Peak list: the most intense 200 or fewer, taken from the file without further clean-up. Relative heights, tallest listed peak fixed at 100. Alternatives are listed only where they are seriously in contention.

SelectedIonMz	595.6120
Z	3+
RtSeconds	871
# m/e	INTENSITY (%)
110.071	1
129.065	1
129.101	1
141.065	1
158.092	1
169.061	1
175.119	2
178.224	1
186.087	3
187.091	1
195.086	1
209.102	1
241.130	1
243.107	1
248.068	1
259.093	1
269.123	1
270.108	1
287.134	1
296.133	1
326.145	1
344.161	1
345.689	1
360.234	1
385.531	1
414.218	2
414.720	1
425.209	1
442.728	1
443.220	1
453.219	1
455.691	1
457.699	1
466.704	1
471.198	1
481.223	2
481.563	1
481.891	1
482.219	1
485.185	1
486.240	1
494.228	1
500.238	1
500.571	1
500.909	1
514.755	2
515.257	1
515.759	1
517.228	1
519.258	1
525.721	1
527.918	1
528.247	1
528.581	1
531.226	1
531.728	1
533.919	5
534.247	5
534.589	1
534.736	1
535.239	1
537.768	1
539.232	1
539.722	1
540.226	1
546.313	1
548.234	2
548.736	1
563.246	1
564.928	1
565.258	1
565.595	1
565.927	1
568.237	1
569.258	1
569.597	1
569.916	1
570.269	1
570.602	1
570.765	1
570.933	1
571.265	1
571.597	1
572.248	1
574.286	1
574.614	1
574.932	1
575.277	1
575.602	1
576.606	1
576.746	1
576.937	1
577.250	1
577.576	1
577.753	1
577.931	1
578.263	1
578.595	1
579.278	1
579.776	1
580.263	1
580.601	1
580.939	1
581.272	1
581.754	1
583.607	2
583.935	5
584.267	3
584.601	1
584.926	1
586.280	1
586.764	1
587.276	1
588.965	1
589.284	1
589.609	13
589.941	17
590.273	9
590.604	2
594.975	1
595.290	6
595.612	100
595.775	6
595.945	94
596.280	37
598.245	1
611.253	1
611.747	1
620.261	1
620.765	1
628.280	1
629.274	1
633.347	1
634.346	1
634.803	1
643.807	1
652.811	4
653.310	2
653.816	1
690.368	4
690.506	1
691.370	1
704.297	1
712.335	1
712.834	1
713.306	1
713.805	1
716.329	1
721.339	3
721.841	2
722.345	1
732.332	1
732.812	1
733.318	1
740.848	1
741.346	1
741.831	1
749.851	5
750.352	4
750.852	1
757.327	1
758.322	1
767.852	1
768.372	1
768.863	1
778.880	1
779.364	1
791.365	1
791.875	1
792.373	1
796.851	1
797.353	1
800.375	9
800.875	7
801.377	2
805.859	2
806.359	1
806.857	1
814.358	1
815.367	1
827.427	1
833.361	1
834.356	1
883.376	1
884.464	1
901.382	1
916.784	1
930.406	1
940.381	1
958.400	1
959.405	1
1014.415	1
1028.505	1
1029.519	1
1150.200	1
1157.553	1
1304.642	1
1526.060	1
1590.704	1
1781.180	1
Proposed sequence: GQTGHFEGSGHGSWGKR
Confidence: 0.99
Could also be: none
Molecular formula: C76H109N27O24 | Calculated mass: 1783.8139 Da | Mass error: +0.2 ppm | Measured neutral mass: 1783.814 Da | Residues the ladder does not order: G15-K16
Ion assignments: 110.071 immonium H, 158.092 a2, 169.061 b2-NH3, 175.119 y1, 186.087 b2, 187.091 b2 iso1, 195.086 int(GH), 269.123 b3-H2O, 270.108 b3-NH3, 287.134 b3, 296.133 int(TGH), 326.145 b4-H2O, 344.161 b4, 345.689 y6 2+, 360.234 y3, 414.218 y7 2+, 414.720 y7 2+ iso1, 442.728 y8 2+, 471.198 int(GHFE), 486.240 y9 2+, 500.238 y14 3+, 500.571 y14 3+ iso1, 500.909 y14 3+ iso2, 514.755 y10 2+, 515.257 y10 2+ iso1, 515.759 y10 2+ iso2, 533.919 y15 3+, 539.232 b11-H2O 2+, 539.722 b11-NH3 2+, 540.226 b11-NH3 2+ iso1, 546.313 y4, 548.234 b11 2+, 548.736 b11 2+ iso1, 568.237 b12-NH3 2+, 570.269 y11-H2O 2+, 576.606 y16 3+, 576.746 b12 2+, 576.937 y16 3+ iso1, 577.250 b12 2+ iso1, 577.753 b12 2+ iso2, 579.278 y11 2+, 579.776 y11 2+ iso1, 589.609 p-H2O 3+, 589.941 p-NH3 3+, 590.273 p-NH3 3+ iso1, 590.604 p-NH3 3+ iso2, 595.612 p 3+, 595.945 p 3+ iso1, 596.280 p 3+ iso2, 611.253 b6-NH3, 620.261 b13 2+, 620.765 b13 2+ iso1, 628.280 b6, 633.347 y5, 634.346 y5 iso1, 643.807 y12-H2O 2+, 652.811 y12 2+, 653.310 y12 2+ iso1, 653.816 y12 2+ iso2, 690.368 y6, 691.370 y6 iso1, 704.297 b14-H2O 2+, 712.335 y13-H2O 2+, 712.834 y13-NH3 2+, 713.306 b14 2+, 713.805 b14 2+ iso1, 721.339 y13 2+, 721.841 y13 2+ iso1, 722.345 y13 2+ iso2, 732.812 b15-H2O 2+, 733.318 b15-H2O 2+ iso1, 740.848 y14-H2O 2+, 741.346 y14-H2O 2+ iso1, 749.851 y14 2+, 750.352 y14 2+ iso1, 750.852 y14 2+ iso2, 757.327 b7, 791.365 y15-H2O 2+, 796.851 b16-H2O 2+, 797.353 b16-NH3 2+, 800.375 y15 2+, 800.875 y15 2+ iso1, 801.377 y15 2+ iso2, 805.859 b16 2+, 806.359 b16 2+ iso1, 806.857 b16 2+ iso2, 827.427 y7, 883.376 b9-H2O, 901.382 b9, 930.406 a10, 940.381 b10-H2O, 958.400 b10, 959.405 b10 iso1, 1028.505 y10, 1157.553 y11

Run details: Precursor fragmentation: HCD. Origin: chemical peptide synthesis.